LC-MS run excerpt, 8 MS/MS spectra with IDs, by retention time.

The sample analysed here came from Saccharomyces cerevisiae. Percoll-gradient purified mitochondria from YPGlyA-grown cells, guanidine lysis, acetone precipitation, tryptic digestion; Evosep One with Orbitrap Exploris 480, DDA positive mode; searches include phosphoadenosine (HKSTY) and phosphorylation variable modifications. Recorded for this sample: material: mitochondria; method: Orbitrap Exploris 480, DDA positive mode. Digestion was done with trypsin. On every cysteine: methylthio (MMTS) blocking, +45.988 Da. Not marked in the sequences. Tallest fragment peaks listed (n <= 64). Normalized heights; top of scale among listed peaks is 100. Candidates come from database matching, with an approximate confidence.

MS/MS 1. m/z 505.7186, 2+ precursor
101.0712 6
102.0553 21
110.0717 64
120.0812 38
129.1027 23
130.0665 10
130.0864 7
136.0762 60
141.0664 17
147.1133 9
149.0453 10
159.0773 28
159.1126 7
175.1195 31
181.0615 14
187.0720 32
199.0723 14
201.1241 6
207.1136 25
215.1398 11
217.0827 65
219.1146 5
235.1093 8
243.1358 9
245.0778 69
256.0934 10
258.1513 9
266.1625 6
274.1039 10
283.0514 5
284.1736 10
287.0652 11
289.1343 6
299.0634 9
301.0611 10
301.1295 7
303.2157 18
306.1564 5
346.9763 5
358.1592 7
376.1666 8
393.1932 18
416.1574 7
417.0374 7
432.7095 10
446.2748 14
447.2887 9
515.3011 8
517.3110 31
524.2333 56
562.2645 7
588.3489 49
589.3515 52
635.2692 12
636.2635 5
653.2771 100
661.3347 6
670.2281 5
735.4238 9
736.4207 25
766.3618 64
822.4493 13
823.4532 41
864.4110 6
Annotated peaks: 102.0553 is Imm-E | 175.1195 is y1 | 217.0827 is a2 | 245.0778 is b2 | 289.1343 is y2-NH3 | 358.1592 is b3 | 376.1666 is y3-NH3 | 393.1932 is y3 | 524.2333 is y4 | 635.2692 is y5-H2O | 653.2771 is y5 | 766.3618 is y6
Rank 1: DEIEMSMR
Reliability: very strong
Modifications: none
Backbone bonds with an ion: 5 of 7
Measured neutral mass: 1009.423 Da
Further peaks fit a co-eluting peptide: GESFAASIAR, charge 2, m/z 504.76; its peaks: 187.0720 is b2 | 274.1039 is b3 | 446.2748 is y4 | 517.3110 is y5 | 588.3489 is y6 | 822.4493 is y8

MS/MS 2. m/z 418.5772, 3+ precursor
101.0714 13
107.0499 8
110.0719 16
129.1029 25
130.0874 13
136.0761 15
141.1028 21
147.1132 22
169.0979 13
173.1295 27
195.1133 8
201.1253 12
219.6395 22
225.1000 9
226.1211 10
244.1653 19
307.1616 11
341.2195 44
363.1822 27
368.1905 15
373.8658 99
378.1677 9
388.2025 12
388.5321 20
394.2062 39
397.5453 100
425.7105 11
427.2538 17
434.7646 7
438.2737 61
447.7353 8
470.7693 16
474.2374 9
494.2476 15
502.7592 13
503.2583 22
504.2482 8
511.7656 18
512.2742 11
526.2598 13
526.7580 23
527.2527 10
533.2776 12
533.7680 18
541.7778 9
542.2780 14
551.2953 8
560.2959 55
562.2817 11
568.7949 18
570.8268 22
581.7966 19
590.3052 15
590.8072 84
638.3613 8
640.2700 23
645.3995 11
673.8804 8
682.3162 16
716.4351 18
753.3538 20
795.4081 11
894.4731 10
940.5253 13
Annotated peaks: 101.0714 is Imm-Q | 110.0719 is Imm-H | 129.1029 is y1-H2O | 130.0874 is y1-NH3 | 147.1132 is y1 | 173.1295 is a2 | 201.1253 is b2 | 427.2538 is y8^2+ | 470.7693 is y9^2+ | 570.8268 is y11^2+ | 645.3995 is y6 | 716.4351 is y7 | 940.5253 is y9
Rank 1: LSISHAIAQSVK
Reliability: strong
Modifications: none
Backbone bonds with an ion: 7 of 11
Measured neutral mass: 1252.710 Da

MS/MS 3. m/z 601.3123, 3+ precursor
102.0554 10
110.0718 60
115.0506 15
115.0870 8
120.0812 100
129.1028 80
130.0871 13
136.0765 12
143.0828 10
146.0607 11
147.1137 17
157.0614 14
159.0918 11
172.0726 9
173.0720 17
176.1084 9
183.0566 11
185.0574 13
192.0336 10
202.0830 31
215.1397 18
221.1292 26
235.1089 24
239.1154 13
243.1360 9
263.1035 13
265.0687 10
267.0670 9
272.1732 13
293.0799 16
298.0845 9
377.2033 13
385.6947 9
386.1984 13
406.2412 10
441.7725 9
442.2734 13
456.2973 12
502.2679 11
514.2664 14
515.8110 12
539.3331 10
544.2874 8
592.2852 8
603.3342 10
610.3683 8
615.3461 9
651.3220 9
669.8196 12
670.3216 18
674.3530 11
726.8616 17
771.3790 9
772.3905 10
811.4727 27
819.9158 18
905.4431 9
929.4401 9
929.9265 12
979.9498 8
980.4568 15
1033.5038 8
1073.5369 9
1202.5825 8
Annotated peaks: 102.0554 is Imm-E | 110.0718 is Imm-H | 136.0765 is Imm-Y | 215.1397 is a2 | 243.1360 is b2 | 272.1732 is y2 | 456.2973 is y4 | 514.2664 is b9^2+ | 539.3331 is y5-CH4SO | 603.3342 is y5 | 610.3683 is y6-CH4SO
Rank 1: LEYVHTLNGTAM[+15.9949]AIPR
Reliability: strong
Modifications: oxidation on M12
Backbone bonds with an ion: 5 of 15
Measured neutral mass: 1800.915 Da

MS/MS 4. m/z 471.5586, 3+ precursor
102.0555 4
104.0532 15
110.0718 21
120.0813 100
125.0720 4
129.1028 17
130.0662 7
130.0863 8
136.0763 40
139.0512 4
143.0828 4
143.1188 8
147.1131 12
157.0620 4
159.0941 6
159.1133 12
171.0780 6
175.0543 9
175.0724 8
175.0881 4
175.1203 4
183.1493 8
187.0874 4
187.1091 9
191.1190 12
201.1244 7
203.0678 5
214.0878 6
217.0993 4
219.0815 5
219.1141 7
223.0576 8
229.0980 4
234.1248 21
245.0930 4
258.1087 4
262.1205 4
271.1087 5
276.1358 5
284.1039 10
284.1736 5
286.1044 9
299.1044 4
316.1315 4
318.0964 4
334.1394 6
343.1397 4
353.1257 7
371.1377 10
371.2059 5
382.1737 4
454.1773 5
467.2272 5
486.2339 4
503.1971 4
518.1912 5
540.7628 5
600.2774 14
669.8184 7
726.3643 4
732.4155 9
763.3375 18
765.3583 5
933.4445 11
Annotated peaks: 110.0718 is Imm-H | 120.0813 is Imm-F | 129.1028 is y1-H2O | 130.0863 is y1-NH3 | 136.0763 is Imm-Y | 147.1131 is y1 | 175.0724 is int. DS-CO | 191.1190 is int. FA-CO | 203.0678 is int. DS | 219.1141 is int. FA | 234.1248 is a2 | 245.0930 is b2-NH3 | 262.1205 is b2 | 276.1358 is int. AFG | 284.1736 is y2 | 316.1315 is b3-NH3 | 371.2059 is y3 | 382.1737 is y6^2+ | 467.2272 is y8^2+ | 486.2339 is y4 | 540.7628 is y9^2+ | 600.2774 is y5 | 763.3375 is y6 | 933.4445 is y8
Rank 1: NFAFGLYNDSHK
Reliability: very strong
Modifications: none
Backbone bonds with an ion: 9 of 11
Measured neutral mass: 1411.654 Da

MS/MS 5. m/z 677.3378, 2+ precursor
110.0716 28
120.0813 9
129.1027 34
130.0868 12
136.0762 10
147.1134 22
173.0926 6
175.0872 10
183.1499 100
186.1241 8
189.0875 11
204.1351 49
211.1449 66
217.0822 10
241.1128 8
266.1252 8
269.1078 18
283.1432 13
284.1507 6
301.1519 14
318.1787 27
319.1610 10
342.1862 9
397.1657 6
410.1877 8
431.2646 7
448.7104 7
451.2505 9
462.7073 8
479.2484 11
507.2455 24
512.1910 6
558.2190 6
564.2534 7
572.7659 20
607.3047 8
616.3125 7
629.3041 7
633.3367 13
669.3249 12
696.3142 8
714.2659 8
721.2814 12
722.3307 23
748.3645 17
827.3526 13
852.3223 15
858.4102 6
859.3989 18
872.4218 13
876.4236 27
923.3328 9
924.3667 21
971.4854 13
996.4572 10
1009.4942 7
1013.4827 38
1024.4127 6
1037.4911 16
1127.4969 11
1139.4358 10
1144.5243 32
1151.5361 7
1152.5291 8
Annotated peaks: 120.0813 is Imm-F | 129.1027 is y1-H2O | 130.0868 is y1-NH3 | 136.0762 is Imm-Y | 147.1134 is y1 | 872.4218 is y7 | 971.4854 is y8
Rank 1: GDPIVFDYVNSK
Reliability: strong
Modifications: none
Backbone bonds with an ion: 3 of 11
Measured neutral mass: 1352.661 Da

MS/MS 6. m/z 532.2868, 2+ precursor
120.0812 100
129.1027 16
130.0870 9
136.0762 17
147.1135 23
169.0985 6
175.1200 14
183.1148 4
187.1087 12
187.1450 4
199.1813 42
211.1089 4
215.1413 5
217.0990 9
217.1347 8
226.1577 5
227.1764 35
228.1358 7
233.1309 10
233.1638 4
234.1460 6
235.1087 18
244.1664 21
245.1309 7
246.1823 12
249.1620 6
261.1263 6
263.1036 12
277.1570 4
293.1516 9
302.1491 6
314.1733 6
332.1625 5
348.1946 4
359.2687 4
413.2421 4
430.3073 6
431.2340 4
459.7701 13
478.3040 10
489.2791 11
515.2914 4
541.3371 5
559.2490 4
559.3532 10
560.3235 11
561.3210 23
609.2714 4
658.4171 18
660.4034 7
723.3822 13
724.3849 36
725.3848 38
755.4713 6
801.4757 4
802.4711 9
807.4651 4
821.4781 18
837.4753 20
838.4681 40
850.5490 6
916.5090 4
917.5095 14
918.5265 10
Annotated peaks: 120.0812 is Imm-F | 129.1027 is y1-H2O | 130.0870 is y1-NH3 | 147.1135 is y1 | 235.1087 is a2 | 246.1823 is y2 | 263.1036 is b2 | 314.1733 is int. LEA | 359.2687 is y3 | 413.2421 is int. EALV | 430.3073 is y4 | 541.3371 is y5-H2O | 559.3532 is y5 | 801.4757 is y7 | 916.5090 is y8
Rank 1: FDELEALVK
Reliability: very strong
Modifications: none
Backbone bonds with an ion: 7 of 8
Measured neutral mass: 1062.559 Da

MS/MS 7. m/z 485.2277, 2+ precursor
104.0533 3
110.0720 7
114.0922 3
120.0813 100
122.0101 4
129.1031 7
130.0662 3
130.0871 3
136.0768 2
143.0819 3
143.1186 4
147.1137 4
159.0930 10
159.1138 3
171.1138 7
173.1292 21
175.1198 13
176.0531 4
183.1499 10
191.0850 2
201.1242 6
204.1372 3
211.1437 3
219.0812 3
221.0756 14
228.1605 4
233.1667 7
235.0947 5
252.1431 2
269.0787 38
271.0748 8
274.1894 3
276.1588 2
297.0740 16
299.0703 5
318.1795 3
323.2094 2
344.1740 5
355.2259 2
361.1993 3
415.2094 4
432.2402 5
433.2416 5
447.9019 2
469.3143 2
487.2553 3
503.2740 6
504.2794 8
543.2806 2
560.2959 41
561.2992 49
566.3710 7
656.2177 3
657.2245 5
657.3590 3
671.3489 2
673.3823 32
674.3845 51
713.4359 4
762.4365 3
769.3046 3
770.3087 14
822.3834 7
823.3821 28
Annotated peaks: 120.0813 is Imm-F | 143.0819 is int. AA | 143.1186 is int. LG-CO | 159.0930 is Imm-W | 171.1138 is int. LG | 175.1198 is y1 | 252.1431 is y4^2+ | 269.0787 is a2 | 297.0740 is b2 | 344.1740 is y2-NH3 | 361.1993 is y2 | 415.2094 is y3-NH3 | 432.2402 is y3 | 503.2740 is y4 | 560.2959 is y5 | 673.3823 is y6 | 822.3834 is y7
Rank 1: FCLGAAWR
Reliability: very strong
Modifications: only the fixed ones
Backbone bonds with an ion: 7 of 7
Measured neutral mass: 968.441 Da

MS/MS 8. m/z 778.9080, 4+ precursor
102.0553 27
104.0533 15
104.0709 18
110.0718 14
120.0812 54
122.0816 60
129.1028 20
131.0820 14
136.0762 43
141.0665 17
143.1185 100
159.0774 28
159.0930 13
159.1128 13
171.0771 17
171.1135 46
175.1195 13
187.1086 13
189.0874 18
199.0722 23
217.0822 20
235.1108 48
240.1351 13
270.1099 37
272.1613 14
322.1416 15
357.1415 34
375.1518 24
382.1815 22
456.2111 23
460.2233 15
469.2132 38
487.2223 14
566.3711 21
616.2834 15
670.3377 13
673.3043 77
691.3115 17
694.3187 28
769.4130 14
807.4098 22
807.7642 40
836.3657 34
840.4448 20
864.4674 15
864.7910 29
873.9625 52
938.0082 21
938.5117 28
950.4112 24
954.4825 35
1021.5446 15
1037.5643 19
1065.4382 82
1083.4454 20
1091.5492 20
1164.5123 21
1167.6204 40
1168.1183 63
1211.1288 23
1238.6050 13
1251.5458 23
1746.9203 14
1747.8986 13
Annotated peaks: 110.0718 is Imm-H | 120.0812 is Imm-F | 136.0762 is Imm-Y | 143.1185 is a2 | 171.1135 is b2 | 175.1195 is y1 | 272.1613 is b3 | 322.1416 is int. SYA | 460.2233 is int. PYAQ | 670.3377 is y5 | 769.4130 is y6 | 807.7642 is y21^3+ | 840.4448 is y7 | 864.4674 is y23^3+ | 873.9625 is y15^2+ | 938.0082 is b18^2+ | 938.5117 is b18^2+ isotope | 954.4825 is y8 | 1037.5643 is y18^2+ | 1091.5492 is y9 | 1167.6204 is y20^2+ | 1168.1183 is y20^2+ isotope | 1211.1288 is y21^2+ | 1238.6050 is b12 | 1746.9203 is y15
Rank 1: GITSYAVSPYAQKPLQGIFHNAVFNSFR
Reliability: very strong
Modifications: none
Backbone bonds with an ion: 15 of 27
Measured neutral mass: 3111.603 Da